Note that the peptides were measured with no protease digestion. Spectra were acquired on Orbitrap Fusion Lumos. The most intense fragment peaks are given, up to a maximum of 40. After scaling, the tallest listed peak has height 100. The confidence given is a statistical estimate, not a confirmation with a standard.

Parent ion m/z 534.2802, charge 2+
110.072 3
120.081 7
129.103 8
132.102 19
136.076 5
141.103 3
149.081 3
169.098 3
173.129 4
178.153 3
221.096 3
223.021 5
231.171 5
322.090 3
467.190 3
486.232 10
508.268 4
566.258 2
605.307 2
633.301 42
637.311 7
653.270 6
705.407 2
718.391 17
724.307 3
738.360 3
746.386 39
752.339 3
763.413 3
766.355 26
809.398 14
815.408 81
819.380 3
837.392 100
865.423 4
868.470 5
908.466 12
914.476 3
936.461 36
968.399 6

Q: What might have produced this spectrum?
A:
* ALWHEEAVL (prob. 99%)

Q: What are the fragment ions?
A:
110.072	Imm-H
132.102	y1
231.171	y2
467.190	internal-HEEA
508.268	b4
637.311	b5
738.360	a6
766.355	b6
809.398	a7
819.380	b7-H2O
837.392	b7
865.423	y7-H2O
908.466	a8
936.461	b8